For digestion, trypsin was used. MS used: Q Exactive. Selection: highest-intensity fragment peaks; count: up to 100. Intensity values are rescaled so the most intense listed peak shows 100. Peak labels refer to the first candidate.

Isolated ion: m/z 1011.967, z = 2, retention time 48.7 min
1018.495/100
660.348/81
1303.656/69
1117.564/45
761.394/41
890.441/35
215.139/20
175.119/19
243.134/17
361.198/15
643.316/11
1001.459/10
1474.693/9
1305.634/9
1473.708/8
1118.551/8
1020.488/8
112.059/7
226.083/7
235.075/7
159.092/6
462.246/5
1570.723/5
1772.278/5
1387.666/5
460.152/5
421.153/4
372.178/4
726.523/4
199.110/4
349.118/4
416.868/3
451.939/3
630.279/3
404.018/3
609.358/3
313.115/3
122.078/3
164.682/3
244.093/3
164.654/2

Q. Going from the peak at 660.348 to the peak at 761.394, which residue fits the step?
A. The spacing of 101.046 matches threonine (T), whose residue mass is 101.048.

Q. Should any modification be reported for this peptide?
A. Yes, it bears oxidation on M6.

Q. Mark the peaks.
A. y1 +R = 175.119 | y2 +W = 361.198 | y3 +T = 462.246 | y5 +PT = 660.348 | y6 +T = 761.394 | y7 +E = 890.441 | y8 +Q = 1018.495 | y9 +V = 1117.564 | y10 +W = 1303.656 | b2 +LE = 243.134 | b3 +E = 372.178 | y5-17 = 643.316 | y12-64 = 1473.708 | a2 = 215.139 | internal TP = 199.110 | internal EN-18 = 226.083 | internal SM[+15.9949] = 235.075 | internal EN = 244.093 | internal NSM[+15.9949] = 349.118 | internal SM[+15.9949]W = 421.153 | immonium W = 159.092

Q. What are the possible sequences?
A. LEENSM[+15.9949]WVQETPTTWR
Certainty: 0.99

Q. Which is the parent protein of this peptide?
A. Rubrerythrin (TPE_1538, S6A051, Treponema pedis), residues 142 to 157.

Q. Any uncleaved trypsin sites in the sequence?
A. Zero missed sites.